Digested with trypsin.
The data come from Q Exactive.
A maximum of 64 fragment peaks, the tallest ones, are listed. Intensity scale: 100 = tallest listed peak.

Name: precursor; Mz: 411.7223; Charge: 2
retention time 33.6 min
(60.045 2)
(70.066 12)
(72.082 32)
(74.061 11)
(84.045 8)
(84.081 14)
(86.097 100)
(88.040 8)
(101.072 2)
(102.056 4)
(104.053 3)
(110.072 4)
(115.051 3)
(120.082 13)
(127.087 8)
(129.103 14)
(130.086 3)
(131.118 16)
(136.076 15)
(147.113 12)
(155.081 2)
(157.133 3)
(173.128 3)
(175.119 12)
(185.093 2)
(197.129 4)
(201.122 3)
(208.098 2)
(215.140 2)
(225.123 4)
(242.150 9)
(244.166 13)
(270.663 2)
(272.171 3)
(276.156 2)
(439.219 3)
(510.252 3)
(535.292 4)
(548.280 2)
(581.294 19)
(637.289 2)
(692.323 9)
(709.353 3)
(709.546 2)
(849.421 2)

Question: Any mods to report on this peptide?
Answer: No modification to report.

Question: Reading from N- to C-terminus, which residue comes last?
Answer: Lysine, symbol K.

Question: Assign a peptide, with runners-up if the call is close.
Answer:
* LQAAYEK, almost certain, 99%

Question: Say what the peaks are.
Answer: 86.097 immonium L/I | 581.294 y5 | 136.076 immonium Y | 84.081 immonium K-NH3 | 129.103 y1-H2O | 147.113 y1 | 242.150 b2 | 692.323 y6-NH3 | 84.045 immonium E-H2O | 225.123 b2-NH3 | 102.056 immonium E | 130.086 y1-NH3 | 709.353 y6 | 439.219 y3 | 510.252 y4 | 101.072 immonium Q | 276.156 y2

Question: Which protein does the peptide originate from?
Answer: Thioredoxin domain-containing protein (THAPSDRAFT_37338, B8CCS4, Thalassiosira pseudonana), residues 175 to 181.

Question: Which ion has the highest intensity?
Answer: m/z 86.097 = immonium L/I; the immonium ion of leucine or isoleucine.

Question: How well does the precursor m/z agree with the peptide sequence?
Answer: The m/z calculates to 411.7214, so the error is +2.1 ppm.